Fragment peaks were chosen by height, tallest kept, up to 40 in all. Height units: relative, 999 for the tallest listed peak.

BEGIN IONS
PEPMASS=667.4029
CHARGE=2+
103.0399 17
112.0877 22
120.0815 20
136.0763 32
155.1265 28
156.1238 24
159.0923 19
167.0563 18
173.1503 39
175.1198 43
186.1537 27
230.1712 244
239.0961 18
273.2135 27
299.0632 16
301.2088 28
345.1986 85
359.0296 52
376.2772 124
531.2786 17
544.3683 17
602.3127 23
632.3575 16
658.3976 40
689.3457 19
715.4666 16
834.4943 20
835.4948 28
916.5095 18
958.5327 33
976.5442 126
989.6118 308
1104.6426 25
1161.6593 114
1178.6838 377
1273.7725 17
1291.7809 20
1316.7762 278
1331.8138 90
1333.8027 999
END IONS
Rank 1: (tmt)-DWASLRK(tmt)
P(correct): 0.95
Elemental formula: C55[13C]8H102N14[15N]2O15
Backbone bonds with an ion: 5 of 6
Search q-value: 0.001
Precursor neutral mass: 1332.791 Da
Specificity: one end was not made by the enzyme
Residues whose order the peaks leave open: L5-R6
Explained peaks:
376.2772 → y1
989.6118 → y6
345.1986 → b1
531.2786 → b2
602.3127 → b3
689.3457 → b4
958.5327 → b6
715.4666 → y4-NH3
658.3976 → p-H2O 2+
1333.8027 → p
112.0877 → imm R-NH3
159.0923 → imm W
230.1712 → cleaved tag

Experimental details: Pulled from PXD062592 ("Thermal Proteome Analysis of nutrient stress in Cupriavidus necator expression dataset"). The specimen is from Cupriavidus necator H16. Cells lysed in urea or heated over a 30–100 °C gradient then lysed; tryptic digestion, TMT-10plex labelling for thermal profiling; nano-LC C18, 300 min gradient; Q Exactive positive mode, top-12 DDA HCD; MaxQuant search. Recorded for this sample: strain: H16; material: cells. Digestion of the proteins employed trypsin. Measurements were performed with Q Exactive as the instrument. Peaks come from MaxQuant's processed lists, in which most multiply charged fragments are given as 1+.